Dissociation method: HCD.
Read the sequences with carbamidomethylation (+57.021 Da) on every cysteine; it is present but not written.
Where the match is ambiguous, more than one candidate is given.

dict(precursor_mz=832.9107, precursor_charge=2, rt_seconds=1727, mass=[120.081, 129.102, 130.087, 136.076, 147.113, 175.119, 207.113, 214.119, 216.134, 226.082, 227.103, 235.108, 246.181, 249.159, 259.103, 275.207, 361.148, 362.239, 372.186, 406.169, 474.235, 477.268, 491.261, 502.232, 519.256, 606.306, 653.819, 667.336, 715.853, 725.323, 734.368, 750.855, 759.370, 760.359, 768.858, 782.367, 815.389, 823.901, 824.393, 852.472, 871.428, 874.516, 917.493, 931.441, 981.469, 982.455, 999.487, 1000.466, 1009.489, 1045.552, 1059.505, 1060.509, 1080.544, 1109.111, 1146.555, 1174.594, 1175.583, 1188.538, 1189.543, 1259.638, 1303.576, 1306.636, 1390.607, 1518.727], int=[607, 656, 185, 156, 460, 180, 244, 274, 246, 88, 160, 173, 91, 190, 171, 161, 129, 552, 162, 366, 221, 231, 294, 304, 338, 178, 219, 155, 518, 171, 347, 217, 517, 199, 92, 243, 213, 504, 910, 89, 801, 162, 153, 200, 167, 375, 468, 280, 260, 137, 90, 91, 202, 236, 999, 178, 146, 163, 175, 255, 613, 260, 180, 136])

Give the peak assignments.
147.113 y1 +K; 275.207 y2 +K; 362.239 y3 +S; 477.268 y4 +D; 606.306 y5 +E; 734.368 y6 +Q; 871.428 y7 +H; 999.487 y8 +Q; 1146.555 y9 +F; 1259.638 y10 +L; 715.853 y12(2+) +GN; 759.370 y13(2+) +S; 235.108 b2 +FS; 406.169 b4 +GN; 519.256 b5 +L; 931.441 b8 +FQH; 1059.505 b9 +Q; 1188.538 b10 +E; 1303.576 b11 +D; 1390.607 b12 +S; 129.102 y1-H2O; 130.087 y1-NH3; 981.469 y8-H2O; 982.455 y8-NH3; 502.232 b5-NH3; 750.855 b13-H2O(2+); 207.113 a2; 491.261 a5; 823.901 precursor-H2O(2+); 824.393 precursor-NH3(2+); 216.134 int SK; 259.103 int SGN; 372.186 int SGNL; 120.081 immonium F; 1060.509 b9 M+1; 1189.543 b10 M+1

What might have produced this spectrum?
* FSGNLFQHQEDSKK: 0.90

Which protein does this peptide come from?
Protein Niban 2 (NIBAN2, Q96TA1), residues 71 to 84.

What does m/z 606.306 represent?
Ion: y5. m/z: 606.306. Corresponds to the last 5 residues (EDSKK), charge 1+.

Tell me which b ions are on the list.
b2, b4, b5, b8, b9, b10, b11 and b12.

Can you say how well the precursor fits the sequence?
The theoretical m/z is 832.9050, which gives an error of +6.9 ppm.